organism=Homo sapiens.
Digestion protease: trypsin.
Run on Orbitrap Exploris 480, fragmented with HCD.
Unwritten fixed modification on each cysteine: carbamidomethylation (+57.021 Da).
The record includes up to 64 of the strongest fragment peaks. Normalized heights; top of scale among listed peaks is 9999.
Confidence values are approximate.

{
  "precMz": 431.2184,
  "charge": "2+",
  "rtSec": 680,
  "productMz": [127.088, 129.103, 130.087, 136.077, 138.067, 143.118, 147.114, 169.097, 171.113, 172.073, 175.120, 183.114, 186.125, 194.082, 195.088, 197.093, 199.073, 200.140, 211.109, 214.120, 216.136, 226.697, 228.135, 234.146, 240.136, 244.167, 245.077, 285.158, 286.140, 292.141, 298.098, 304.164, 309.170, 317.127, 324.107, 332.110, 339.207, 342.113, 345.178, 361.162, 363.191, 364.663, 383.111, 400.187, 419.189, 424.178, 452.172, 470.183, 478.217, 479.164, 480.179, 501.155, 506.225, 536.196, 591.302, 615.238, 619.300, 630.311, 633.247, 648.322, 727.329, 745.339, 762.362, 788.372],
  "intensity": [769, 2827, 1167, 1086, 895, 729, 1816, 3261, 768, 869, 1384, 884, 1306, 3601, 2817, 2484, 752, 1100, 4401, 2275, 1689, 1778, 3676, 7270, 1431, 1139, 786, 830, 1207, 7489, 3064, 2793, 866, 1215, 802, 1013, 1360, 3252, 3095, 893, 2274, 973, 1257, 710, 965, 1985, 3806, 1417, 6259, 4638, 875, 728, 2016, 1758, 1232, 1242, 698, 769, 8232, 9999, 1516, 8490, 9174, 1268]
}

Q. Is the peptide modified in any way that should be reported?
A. No, none.

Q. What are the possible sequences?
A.
#1 VNGLDESK: firm, 99%

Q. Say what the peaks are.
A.
- y1, 147.114
- y2, 234.146
- y3, 363.191
- y4, 478.217
- y5, 591.302
- y6, 648.322
- y7, 762.362
- b2, 214.120
- y1-H2O, 129.103
- y1-NH3, 130.087
- y2-H2O, 216.136
- y3-H2O, 345.178
- y6-H2O, 630.311
- y7-NH3, 745.339
- b2-NH3, 197.093
- a2, 186.125
- int. NGL, 285.158
- int. GLD, 286.140
- int. DES, 332.110
- int. NGLD, 400.187